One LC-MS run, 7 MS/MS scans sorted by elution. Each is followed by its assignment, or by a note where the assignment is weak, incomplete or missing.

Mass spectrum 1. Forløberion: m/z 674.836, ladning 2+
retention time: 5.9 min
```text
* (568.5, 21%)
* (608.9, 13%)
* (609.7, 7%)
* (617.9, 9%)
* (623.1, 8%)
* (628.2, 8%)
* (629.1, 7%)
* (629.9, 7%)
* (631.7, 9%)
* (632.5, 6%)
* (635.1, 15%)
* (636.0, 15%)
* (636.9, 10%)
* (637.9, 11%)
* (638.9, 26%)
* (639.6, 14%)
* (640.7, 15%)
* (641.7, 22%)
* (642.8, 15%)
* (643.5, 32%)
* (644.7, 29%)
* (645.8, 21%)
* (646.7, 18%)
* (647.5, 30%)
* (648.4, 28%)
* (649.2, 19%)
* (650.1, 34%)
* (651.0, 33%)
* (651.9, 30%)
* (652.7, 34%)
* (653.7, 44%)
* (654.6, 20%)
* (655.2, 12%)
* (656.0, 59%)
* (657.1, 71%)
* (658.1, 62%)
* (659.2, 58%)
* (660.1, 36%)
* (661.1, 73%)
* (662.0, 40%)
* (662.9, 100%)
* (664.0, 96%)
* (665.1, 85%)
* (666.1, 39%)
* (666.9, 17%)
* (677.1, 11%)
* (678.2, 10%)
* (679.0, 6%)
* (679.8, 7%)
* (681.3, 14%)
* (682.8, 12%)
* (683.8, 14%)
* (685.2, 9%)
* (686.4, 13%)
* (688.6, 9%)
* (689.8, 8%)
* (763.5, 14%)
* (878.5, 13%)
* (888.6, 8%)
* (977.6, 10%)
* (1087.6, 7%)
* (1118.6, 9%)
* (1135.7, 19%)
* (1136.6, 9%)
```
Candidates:
1. NVSAVDKSTGKEN (confidence 90%)
Modified residues: none; Organism: Homo sapiens
Matched peaks: 617.9 [y12++], 635.1 [y6], 763.5 [y7], 878.5 [y8], 977.6 [y9], 1087.6 [b11], 1135.7 [y11], 1136.6 [y11 iso1]

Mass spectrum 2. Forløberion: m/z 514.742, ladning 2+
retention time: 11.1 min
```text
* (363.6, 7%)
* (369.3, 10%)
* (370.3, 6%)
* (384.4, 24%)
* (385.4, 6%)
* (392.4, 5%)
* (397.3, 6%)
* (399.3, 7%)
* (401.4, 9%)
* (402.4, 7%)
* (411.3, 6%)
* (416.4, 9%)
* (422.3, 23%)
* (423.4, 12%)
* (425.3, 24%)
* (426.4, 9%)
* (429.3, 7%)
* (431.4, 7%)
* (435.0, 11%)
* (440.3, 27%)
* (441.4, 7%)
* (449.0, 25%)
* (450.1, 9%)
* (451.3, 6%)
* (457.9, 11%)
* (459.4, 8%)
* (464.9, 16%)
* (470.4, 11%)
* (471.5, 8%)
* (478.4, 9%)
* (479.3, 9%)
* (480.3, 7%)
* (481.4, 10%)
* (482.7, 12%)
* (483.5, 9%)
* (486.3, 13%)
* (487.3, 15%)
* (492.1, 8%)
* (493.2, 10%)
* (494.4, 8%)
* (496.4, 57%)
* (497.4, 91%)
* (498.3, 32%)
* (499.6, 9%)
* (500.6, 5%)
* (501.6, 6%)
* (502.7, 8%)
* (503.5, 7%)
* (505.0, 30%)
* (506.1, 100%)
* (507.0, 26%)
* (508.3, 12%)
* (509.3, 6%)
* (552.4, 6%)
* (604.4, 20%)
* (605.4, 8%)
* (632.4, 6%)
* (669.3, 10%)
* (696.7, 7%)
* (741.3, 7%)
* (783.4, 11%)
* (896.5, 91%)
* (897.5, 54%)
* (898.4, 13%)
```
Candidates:
1. SSLHPM(+15.99)GGLN (confidence 99%)
Modified residues: oxidation on M6; Organism: Homo sapiens
Matched peaks: 397.3 [a4], 425.3 [b4], 426.4 [b4 iso1], 506.1 [prec-H2O++], 604.4 [y6], 605.4 [y6 iso1], 669.3 [b6], 741.3 [y7], 783.4 [b8], 896.5 [b9], 897.5 [b9 iso1]

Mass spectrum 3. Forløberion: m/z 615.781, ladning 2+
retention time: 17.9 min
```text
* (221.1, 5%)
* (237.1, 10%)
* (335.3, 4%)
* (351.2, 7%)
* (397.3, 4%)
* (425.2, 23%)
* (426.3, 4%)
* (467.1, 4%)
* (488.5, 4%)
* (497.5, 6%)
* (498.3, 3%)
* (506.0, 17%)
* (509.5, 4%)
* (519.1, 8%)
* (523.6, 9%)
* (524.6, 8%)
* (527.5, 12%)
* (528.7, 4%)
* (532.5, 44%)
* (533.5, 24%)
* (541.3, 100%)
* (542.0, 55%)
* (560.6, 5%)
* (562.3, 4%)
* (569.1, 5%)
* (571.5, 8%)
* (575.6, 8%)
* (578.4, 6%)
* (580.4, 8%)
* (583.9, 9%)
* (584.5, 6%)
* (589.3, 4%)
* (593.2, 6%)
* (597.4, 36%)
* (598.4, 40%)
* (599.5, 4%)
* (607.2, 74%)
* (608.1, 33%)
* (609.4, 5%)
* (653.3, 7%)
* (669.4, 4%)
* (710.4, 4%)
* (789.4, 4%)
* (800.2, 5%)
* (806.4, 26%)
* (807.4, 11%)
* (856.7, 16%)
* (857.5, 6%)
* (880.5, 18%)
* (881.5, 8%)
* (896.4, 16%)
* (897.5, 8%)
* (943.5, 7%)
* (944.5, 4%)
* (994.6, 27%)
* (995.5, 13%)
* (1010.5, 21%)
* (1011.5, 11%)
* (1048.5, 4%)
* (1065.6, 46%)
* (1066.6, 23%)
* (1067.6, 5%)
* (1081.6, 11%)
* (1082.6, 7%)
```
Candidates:
1. SSLHPMGGLNAM(+15.99) (confidence 55%)
2. SSLHPM(+15.99)GGLNAM (confidence 45%)
Too few site-determining ions to place the modification firmly.
Organism: Homo sapiens
Matched peaks (best match): 237.1 [y2], 351.2 [y3], 397.3 [a4], 425.2 [b4], 426.3 [b4 iso1], 578.4 [y6], 607.2 [prec-H2O++], 653.3 [b6], 710.4 [b7], 789.4 [y8-NH3], 806.4 [y8], 807.4 [y8 iso1], 880.5 [b9], 881.5 [b9 iso1], 943.5 [y9], 944.5 [y9 iso1], 994.6 [b10], 995.5 [b10 iso1], 1048.5 [b11-NH3], 1065.6 [b11], 1066.6 [b11 iso1]

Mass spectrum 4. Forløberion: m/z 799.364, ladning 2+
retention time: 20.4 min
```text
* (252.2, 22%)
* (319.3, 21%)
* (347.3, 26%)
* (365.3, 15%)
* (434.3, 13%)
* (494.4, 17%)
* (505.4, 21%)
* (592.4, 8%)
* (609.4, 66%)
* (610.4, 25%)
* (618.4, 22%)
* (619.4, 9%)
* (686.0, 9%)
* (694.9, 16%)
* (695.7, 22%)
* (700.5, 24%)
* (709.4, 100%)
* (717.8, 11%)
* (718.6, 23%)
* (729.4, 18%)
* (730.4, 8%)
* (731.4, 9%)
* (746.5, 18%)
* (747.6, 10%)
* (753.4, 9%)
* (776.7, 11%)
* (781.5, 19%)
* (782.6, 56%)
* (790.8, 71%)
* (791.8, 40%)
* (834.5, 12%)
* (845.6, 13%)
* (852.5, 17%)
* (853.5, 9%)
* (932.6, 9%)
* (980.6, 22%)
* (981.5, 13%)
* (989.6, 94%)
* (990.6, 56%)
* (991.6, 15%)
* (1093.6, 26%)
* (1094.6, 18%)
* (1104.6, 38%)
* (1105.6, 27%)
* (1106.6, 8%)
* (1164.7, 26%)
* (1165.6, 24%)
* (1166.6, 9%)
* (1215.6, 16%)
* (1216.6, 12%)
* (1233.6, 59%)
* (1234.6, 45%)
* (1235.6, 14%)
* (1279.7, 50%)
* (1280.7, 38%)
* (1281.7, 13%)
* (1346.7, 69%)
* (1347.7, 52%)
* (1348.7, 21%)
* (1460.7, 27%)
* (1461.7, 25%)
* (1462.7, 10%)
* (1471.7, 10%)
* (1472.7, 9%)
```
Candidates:
1. HNIEDGSVQLADHY (confidence 99%)
Modified residues: none; Organism: Aequorea victoria
Matched peaks: 252.2 [b2], 319.3 [y2], 347.3 [b3-H2O], 365.3 [b3], 434.3 [y3], 494.4 [b4], 505.4 [y4], 592.4 [b5-NH3], 609.4 [b5], 610.4 [b5 iso1], 618.4 [y5], 619.4 [y5 iso1], 729.4 [y6-NH3], 730.4 [y6-NH3 iso1], 746.5 [y6], 747.6 [y6 iso1], 753.4 [b7], 790.8 [prec-H2O++], 834.5 [b8-H2O], 845.6 [y7], 852.5 [b8], 853.5 [b8 iso1], 932.6 [y8], 980.6 [b9], 981.5 [b9 iso1], 989.6 [y9], 990.6 [y9 iso1], 1093.6 [b10], 1094.6 [b10 iso1], 1104.6 [y10], 1105.6 [y10 iso1], 1164.7 [b11], 1165.6 [b11 iso1], 1215.6 [y11-H2O], 1233.6 [y11], 1234.6 [y11 iso1], 1279.7 [b12], 1280.7 [b12 iso1], 1346.7 [y12], 1347.7 [y12 iso1], 1460.7 [y13], 1461.7 [y13 iso1]

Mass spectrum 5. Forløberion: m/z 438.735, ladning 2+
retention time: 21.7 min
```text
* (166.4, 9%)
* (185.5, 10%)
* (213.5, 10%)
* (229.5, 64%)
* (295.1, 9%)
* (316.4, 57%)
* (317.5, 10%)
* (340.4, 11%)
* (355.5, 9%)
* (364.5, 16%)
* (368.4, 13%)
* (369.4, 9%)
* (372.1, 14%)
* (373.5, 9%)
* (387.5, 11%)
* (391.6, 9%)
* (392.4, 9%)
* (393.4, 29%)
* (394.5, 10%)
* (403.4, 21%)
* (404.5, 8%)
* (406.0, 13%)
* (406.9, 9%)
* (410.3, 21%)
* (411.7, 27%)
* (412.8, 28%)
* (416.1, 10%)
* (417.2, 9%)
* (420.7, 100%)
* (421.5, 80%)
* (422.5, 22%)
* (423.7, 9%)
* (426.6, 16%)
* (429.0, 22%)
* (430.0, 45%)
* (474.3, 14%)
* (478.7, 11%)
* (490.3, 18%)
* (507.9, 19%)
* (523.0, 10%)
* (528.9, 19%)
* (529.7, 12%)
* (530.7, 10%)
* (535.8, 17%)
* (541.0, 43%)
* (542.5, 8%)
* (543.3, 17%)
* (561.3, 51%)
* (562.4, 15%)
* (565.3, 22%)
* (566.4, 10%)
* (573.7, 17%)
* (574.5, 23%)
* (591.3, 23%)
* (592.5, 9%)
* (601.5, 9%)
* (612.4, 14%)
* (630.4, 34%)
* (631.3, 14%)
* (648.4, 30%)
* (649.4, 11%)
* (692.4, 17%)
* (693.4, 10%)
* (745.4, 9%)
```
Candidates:
1. ALTTSSSPL (confidence 99%)
Modified residues: none; Organism: Homo sapiens
Matched peaks: 316.4 [y3], 430.0 [prec-H2O++], 474.3 [b5], 490.3 [y5], 543.3 [b6-H2O], 561.3 [b6], 562.4 [b6 iso1], 591.3 [y6], 630.4 [b7-H2O], 631.3 [b7-H2O iso1], 648.4 [b7], 649.4 [b7 iso1], 692.4 [y7], 745.4 [b8]

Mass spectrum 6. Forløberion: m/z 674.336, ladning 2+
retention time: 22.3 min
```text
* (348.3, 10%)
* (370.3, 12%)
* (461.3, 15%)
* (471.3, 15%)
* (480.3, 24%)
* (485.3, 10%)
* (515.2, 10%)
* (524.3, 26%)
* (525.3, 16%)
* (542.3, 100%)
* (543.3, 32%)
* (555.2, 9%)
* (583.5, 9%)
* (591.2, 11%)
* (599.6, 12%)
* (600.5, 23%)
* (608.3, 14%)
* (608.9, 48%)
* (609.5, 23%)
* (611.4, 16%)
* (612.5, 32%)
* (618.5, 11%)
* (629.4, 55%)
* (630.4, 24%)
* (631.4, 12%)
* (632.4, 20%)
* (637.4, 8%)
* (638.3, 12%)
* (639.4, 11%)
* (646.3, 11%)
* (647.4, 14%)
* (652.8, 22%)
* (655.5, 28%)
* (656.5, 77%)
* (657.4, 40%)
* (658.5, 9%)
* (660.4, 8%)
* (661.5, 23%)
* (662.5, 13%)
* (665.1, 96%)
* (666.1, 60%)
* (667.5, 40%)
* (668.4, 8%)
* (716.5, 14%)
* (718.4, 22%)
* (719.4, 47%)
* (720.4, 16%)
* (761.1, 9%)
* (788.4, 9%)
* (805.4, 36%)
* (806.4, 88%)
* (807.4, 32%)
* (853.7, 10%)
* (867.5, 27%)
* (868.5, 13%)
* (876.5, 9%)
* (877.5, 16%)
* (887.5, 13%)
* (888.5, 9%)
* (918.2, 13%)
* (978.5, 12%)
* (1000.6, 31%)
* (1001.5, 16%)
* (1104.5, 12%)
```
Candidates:
1. LQQTASSGNLN(+0.98)TL (confidence 95%)
Modified residues: deamidation on N11; Organism: Homo sapiens
Matched peaks: 348.3 [y3], 370.3 [b3], 461.3 [y4], 471.3 [b4], 524.3 [b5-H2O], 542.3 [b5], 543.3 [b5 iso1], 611.4 [b6-H2O], 629.4 [b6], 630.4 [b6 iso1], 632.4 [y6], 665.1 [prec-H2O++], 716.5 [b7], 719.4 [y7], 720.4 [y7 iso1], 788.4 [y8-H2O], 806.4 [y8], 807.4 [y8 iso1], 877.5 [y9], 887.5 [b9], 888.5 [b9 iso1], 978.5 [y10], 1000.6 [b10], 1001.5 [b10 iso1]

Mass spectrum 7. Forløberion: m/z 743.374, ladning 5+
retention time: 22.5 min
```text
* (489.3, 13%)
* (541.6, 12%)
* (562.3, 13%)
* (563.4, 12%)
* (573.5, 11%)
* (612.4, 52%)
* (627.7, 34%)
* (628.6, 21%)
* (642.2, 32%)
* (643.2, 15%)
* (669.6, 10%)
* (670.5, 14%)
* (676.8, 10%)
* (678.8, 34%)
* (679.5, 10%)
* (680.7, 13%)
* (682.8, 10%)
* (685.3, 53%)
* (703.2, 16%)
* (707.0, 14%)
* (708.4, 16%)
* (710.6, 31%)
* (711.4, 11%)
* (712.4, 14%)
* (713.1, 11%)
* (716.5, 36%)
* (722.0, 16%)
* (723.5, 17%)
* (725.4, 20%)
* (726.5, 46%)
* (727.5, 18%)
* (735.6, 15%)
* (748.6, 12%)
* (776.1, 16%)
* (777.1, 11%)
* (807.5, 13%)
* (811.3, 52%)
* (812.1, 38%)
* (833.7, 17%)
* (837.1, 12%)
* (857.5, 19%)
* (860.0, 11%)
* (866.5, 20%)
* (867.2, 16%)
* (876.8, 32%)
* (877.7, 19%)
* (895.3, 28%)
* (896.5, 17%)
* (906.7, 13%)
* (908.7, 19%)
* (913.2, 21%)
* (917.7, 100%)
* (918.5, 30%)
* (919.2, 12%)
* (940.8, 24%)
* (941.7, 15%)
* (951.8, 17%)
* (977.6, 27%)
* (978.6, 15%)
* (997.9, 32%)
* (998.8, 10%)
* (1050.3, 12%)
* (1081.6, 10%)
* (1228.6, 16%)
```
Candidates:
1. HNMKVLPGMHHPIQMKPADSEKNN(+0.98)AVEDRKLF (confidence 60%)
2. HNMKVLPGMHHPIQMKPADSEKN(+0.98)NAVEDRKLF (confidence 25%)
Too few site-determining ions to place the modification firmly.
Organism: Homo sapiens
Matched peaks (best match): 573.5 [b10++], 612.4 [y16+++], 627.7 [b16+++], 642.2 [b11++], 678.8 [y5], 723.5 [b6], 807.5 [y6], 811.3 [b14++ or y21+++], 833.7 [y14++], 876.8 [b15++], 906.7 [y7], 917.7 [y16++], 940.8 [b16++], 977.6 [y8], 978.6 [y8 iso1], 997.9 [y26+++]

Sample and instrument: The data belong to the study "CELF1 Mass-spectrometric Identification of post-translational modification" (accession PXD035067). The sample analysed here came from Homo sapiens. Sample conditions: strain: MCF-10A; material: cells, GFP-CELF1 immunoprecipitate gel band; genotype: overexpression of GFP-tagged wild-type CELF1; extract: chymotrypsin digest. Digested with chymotrypsin. Fragmentation was carried out by CID, with Orbitrap Fusion Lumos as the instrument. Fragment masses are of low resolution, good to about 0.5 m/z.